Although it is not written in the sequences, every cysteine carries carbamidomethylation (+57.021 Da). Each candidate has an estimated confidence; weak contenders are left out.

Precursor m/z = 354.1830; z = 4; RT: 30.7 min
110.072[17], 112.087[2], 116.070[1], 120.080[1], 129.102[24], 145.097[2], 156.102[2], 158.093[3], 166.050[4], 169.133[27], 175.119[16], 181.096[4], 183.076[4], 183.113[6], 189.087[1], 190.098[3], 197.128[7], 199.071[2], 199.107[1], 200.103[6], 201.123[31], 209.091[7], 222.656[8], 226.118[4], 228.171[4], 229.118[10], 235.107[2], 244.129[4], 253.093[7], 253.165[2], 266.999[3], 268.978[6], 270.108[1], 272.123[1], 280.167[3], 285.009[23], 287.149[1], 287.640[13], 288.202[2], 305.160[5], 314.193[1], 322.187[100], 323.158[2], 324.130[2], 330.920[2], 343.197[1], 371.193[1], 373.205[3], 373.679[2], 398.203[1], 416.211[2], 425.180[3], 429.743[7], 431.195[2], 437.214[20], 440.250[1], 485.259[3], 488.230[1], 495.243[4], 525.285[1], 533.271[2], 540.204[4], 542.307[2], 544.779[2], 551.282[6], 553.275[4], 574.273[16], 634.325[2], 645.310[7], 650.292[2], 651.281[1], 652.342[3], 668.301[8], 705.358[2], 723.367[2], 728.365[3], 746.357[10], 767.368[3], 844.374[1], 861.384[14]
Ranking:
1. VQ(deam)PVKDTAHDFR (99%)
Formula: C62H96N18O20; Monoisotopic mass: 1412.7048 Da; Precursor mass error: -1.4 ppm
Fragment matches:
m/z 322.19: y2
m/z 201.12: a2
m/z 169.13: internal PV-28
m/z 437.21: y3
m/z 110.07: Imm-H
m/z 175.12: y1
m/z 574.27: y4
m/z 861.38: y7
m/z 287.64: y4(2+)
m/z 746.36: y6
m/z 229.12: b2
m/z 253.09: internal HD
m/z 197.13: internal PV
m/z 645.31: y5
m/z 305.16: y2-17
m/z 495.24: y8(2+)
m/z 228.17: internal VK
m/z 244.13: internal KD
m/z 425.18: internal DTAH
m/z 158.09: y1-17
m/z 373.68: y6(2+)
m/z 416.21: internal KDTA
m/z 431.20: y7(2+)
m/z 323.16: y5(2+)
m/z 544.78: y9(2+)
m/z 324.13: internal AHD
m/z 112.09: Imm-R-17
m/z 440.25: internal PVKD
m/z 120.08: Imm-F
m/z 343.20: internal VKD

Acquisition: Organism(s): Homo sapiens. Digest: trypsin. Fragmentation method: HCD.